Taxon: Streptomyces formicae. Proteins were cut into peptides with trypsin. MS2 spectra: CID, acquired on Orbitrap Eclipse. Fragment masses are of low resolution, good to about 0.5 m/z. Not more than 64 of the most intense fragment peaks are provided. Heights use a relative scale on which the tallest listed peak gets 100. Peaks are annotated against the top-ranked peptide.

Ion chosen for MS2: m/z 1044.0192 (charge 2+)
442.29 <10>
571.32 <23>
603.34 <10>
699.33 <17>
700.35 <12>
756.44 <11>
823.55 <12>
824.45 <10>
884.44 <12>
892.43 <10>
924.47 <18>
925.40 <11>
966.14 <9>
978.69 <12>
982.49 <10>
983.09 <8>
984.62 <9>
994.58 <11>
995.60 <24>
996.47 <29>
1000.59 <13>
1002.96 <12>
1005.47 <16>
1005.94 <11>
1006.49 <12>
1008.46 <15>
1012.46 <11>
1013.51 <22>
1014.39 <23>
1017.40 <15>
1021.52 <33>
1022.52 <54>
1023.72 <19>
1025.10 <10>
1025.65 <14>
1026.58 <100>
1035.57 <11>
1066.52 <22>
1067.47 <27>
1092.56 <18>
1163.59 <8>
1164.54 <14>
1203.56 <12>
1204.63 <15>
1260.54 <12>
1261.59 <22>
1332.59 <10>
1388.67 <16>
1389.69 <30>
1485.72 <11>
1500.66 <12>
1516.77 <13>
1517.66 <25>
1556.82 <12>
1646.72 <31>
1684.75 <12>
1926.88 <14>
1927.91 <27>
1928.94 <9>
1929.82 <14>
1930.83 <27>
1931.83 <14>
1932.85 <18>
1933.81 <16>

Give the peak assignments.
[(442.29, "b1"), (571.32, "b2"), (603.34, "y6"), (699.33, "b3"), (756.44, "b4"), (823.55, "y8 or y17²⁺"), (884.44, "b6"), (924.47, "y9"), (925.40, "y9 isotope"), (995.60, "y10"), (1021.52, "b7"), (1066.52, "y11"), (1092.56, "b8"), (1163.59, "b9"), (1203.56, "y12"), (1260.54, "y13"), (1388.67, "y15"), (1516.77, "y16")]

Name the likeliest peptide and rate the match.
[TMTpro]-HEQGAGHAATGYAQATGR [99%]

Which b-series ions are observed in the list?
b1, b2, b3, b4, b6, b7, b8 and b9.